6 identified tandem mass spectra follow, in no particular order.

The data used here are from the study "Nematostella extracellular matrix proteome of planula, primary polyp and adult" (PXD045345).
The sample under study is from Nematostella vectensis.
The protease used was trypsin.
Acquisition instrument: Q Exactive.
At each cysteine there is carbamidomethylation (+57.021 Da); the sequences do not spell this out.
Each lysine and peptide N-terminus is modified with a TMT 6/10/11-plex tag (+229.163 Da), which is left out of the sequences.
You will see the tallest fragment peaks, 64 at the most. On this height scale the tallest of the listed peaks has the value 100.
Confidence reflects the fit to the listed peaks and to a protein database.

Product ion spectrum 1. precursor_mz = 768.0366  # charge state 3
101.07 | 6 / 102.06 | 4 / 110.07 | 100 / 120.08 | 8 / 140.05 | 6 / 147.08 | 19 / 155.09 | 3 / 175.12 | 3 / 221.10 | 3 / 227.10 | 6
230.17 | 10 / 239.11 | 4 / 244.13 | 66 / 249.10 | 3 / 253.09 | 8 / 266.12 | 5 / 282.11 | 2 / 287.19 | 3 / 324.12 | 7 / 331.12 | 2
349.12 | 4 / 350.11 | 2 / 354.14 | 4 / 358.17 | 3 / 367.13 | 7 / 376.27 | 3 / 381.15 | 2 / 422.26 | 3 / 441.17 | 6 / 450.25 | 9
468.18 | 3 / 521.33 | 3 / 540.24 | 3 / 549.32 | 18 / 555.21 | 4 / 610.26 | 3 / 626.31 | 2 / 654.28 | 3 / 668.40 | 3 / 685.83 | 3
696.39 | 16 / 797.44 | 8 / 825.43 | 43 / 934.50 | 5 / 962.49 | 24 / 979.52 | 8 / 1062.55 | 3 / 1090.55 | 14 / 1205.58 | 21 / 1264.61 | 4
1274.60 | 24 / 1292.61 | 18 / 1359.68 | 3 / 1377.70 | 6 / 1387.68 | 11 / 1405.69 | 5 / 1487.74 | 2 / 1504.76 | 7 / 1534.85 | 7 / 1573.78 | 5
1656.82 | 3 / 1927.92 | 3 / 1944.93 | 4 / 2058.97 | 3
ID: GYVFEHQDSIVSTHDNPQ
Chance of being right: 99%
Calculated mass: 2301.0865 Da
Protein: Phytanoyl-CoA dioxygenase (NEMVEDRAFT_v1g238707, A7RJA0)
Taxon: Nematostella vectensis
Annotated peaks: imm(Q) (101.07) | imm(E) (102.06) | imm(H) (110.07) | imm(F) (120.08) | y1 (147.08) | int(TH-H2O) (221.10) | y2-NH3 (227.10) | tag ion (230.17) | int(TH) (239.11) | y2 (244.13) | int(HD) (253.09) | int(HQ) (266.12) | b1 (287.19) | int(QDS) (331.12) | int(THD) (354.14) | y3 (358.17) | int(HDN) (367.13) | int(HQD) (381.15) | a2 (422.26) | int(STHD) (441.17) | b2 (450.25) | int(HQDS) (468.18) | a3 (521.33) | b3 (549.32) | y5 (610.26) | a4 (668.40) | b4 (696.39) | a5 (797.44) | b5 (825.43) | a6 (934.50) | b6 (962.49) | a7 (1062.55) | b7 (1090.55) | b8 (1205.58) | a9 (1264.61) | b9-H2O (1274.60) | b9 (1292.61) | a10 (1377.70) | b10-H2O (1387.68) | b10 (1405.69) | b11-NH3 (1487.74) | b11 (1504.76) | b12-H2O (1573.78) | b15 (1944.93) | b16 (2058.97)

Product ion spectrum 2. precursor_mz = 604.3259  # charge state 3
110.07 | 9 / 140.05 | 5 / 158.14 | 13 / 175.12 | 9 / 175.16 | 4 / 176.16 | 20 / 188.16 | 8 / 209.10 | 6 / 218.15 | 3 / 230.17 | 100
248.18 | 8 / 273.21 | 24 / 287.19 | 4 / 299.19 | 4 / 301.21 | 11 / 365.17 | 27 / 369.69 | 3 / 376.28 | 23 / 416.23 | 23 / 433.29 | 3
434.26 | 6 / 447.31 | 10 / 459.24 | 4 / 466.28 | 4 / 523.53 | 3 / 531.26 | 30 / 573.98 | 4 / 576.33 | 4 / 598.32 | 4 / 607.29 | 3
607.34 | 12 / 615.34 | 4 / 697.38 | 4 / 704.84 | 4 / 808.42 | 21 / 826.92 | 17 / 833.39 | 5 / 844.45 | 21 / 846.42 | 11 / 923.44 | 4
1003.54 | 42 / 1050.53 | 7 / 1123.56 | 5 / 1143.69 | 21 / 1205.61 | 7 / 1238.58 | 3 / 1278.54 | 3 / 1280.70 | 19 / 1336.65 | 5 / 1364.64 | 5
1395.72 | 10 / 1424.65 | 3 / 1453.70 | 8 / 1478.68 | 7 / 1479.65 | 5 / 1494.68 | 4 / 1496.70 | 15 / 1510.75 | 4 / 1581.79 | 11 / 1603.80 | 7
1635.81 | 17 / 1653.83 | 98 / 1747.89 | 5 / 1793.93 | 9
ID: ADDKDSNCAK
Chance of being right: 99%
Calculated mass: 1809.9499 Da
Protein: ZP domain-containing protein (NEMVEDRAFT_v1g204835, A7S0C8)
Taxon: Nematostella vectensis
Annotated peaks: tag ion (230.17) | a1 (273.21) | b1 (301.21) | y1 (376.28) | b2 (416.23) | y2 (447.31) | b3 (531.26) | prec-H2O+++ (598.32) | y3 (607.34) | y5 (808.42) | y6 (923.44) | b5 (1003.54) | y7 (1280.70) | a8 (1336.65) | b8 (1364.64) | y8 (1395.72) | y9 (1510.75)

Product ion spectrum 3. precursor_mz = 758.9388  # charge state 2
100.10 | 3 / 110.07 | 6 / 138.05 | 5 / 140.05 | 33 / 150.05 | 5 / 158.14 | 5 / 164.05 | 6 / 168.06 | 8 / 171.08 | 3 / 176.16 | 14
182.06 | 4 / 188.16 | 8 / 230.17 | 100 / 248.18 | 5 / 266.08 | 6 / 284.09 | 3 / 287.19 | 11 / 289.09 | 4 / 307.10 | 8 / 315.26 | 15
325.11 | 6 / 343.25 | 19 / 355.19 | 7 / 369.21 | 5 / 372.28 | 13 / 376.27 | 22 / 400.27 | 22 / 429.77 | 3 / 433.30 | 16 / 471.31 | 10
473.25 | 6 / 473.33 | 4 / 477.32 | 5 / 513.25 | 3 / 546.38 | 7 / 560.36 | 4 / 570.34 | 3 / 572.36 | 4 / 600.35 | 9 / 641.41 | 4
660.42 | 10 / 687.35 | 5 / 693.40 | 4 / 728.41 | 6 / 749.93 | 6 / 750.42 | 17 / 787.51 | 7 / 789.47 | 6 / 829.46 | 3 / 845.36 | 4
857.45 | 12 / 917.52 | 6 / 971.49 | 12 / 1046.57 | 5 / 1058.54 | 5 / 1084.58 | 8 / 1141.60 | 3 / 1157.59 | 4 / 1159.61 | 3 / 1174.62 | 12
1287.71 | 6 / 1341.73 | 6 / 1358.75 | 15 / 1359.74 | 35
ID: IQEQENLGK
Chance of being right: 99%
Calculated mass: 1515.8663 Da
Protein: Intraflagellar transport protein 81 homolog (NEMVEDRAFT_v1g174414, A7SUB4)
Taxon: Nematostella vectensis
Annotated peaks: tag ion (230.17) | a1 (315.26) | b1 (343.25) | y1 (376.27) | y2 (433.30) | b2 (471.31) | y3 (546.38) | a3 (572.36) | b3 (600.35) | y4 (660.42) | b4 (728.41) | prec-H2O++ (749.93) | prec-NH3++ (750.42) | y5 (789.47) | a5 (829.46) | b5 (857.45) | y6 (917.52) | b6 (971.49) | y7 (1046.57) | b7 (1084.58) | b8 (1141.60) | y8-NH3 (1157.59) | y8 (1174.62)

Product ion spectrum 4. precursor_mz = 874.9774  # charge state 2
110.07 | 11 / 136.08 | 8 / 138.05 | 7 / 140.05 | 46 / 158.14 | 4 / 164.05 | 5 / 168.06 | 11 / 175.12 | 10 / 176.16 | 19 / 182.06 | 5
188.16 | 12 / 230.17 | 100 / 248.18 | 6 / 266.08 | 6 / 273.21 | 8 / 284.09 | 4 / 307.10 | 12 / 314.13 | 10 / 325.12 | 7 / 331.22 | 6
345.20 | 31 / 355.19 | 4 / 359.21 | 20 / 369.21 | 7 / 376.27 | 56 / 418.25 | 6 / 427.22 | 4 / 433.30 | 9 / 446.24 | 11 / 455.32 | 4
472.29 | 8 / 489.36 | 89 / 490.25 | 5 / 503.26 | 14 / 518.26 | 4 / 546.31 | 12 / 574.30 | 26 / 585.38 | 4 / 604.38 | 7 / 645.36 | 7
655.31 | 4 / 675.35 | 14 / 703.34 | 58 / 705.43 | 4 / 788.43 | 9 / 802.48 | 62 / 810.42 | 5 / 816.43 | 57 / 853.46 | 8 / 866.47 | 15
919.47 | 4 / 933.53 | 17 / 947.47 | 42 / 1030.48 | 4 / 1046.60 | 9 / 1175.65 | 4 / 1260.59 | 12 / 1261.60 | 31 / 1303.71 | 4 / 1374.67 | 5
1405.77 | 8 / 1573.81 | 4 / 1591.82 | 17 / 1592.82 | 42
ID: DTGAELMPTDIK
Chance of being right: 99%
Calculated mass: 1747.9432 Da
Protein: DNA helicase (NEMVEDRAFT_v1g238226, A7RH48)
Taxon: Nematostella vectensis
Annotated peaks: tag ion (230.17) | int(PTD) (314.13) | b1 (345.20) | y1 (376.27) | a2 (418.25) | int(PTDI) (427.22) | b2 (446.24) | y2 (489.36) | b3 (503.26) | a4 (546.31) | b4 (574.30) | y3 (604.38) | a5 (675.35) | b5 (703.34) | y4 (705.43) | a6 (788.43) | y5 (802.48) | b6 (816.43) | prec-NH3++ (866.47) | a7 (919.47) | y6 (933.53) | b7 (947.47) | y7 (1046.60) | y8 (1175.65) | b10 (1260.59) | y10 (1303.71)

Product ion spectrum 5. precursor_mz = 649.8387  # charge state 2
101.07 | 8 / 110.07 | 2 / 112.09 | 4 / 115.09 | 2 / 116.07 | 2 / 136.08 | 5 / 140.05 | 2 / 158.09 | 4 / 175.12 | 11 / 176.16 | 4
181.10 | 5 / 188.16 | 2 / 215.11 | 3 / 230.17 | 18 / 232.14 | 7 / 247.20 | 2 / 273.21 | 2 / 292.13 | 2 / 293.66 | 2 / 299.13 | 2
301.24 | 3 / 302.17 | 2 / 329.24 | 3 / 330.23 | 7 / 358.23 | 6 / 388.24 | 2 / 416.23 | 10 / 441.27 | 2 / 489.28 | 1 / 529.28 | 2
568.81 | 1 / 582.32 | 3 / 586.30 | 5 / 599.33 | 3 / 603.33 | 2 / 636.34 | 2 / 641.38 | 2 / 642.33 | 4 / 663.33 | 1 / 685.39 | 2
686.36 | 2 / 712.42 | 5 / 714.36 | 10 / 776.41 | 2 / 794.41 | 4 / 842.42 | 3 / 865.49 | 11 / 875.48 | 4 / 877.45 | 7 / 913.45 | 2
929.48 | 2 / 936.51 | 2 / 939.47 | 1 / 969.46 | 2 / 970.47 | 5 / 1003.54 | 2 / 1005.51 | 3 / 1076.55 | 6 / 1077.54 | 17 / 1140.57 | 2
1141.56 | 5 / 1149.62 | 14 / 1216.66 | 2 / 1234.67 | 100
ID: QM[Oxidation]GTLYQGR
Chance of being right: 90%
Calculated mass: 1297.6652 Da
Protein: Acyl-coenzyme A oxidase (NEMVEDRAFT_v1g237514, A7STV6)
Taxon: Nematostella vectensis
Annotated peaks: imm(Q) (101.07) | imm(R-NH3) (112.09) | imm(Y) (136.08) | y1-NH3 (158.09) | y1 (175.12) | y2-NH3 (215.11) | tag ion (230.17) | y2 (232.14) | a1 (330.23) | b1 (358.23) | b2-CH4SO (441.27) | b4-CH4SO (599.33) | y5 (636.34) | b4 (663.33) | b5-CH4SO (712.42) | b5 (776.41) | y7 (794.41) | b6-CH4SO (875.48) | y8-CH4SO (877.45) | b6 (939.47) | b7-CH4SO (1003.54)

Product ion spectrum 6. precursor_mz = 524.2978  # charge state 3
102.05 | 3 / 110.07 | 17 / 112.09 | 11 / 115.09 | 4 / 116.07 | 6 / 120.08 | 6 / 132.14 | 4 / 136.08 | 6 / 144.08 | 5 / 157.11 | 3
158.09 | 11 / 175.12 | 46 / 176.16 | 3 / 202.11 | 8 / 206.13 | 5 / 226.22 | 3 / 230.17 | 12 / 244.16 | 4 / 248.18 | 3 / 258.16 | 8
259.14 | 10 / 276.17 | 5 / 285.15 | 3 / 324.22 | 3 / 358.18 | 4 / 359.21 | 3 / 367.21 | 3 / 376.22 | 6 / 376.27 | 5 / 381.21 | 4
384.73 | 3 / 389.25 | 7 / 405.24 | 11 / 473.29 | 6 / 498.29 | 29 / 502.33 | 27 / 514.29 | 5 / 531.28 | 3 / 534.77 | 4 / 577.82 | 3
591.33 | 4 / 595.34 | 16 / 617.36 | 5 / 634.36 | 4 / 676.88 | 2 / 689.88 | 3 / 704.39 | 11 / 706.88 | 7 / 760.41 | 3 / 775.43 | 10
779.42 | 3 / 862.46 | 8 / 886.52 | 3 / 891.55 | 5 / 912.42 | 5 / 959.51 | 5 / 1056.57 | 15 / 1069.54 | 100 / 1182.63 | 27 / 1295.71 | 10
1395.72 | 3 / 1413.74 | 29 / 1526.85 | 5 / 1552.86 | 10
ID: ERPPSASDLITR
Chance of being right: 99%
Calculated mass: 1569.8678 Da
Protein: Uncharacterized protein (NEMVEDRAFT_v1g238064, A7RGF1)
Taxon: Nematostella vectensis
Annotated peaks: imm(E) (102.05) | imm(R-NH3) (112.09) | y1-H2O (157.11) | y1-NH3 (158.09) | y1 (175.12) | tag ion (230.17) | b2++ (258.16) | y2-NH3 (259.14) | y2 (276.17) | b1 (359.21) | y3 (389.25) | b2-NH3 (498.29) | y4 (502.33) | b3-NH3 (595.34) | y5 (617.36) | b11-H2O++ (689.88) | y6 (704.39) | y7 (775.43) | b5-NH3 (779.42) | y8 (862.46) | y9 (959.51) | y10 (1056.57) | b8 (1069.54) | b9 (1182.63) | b10 (1295.71)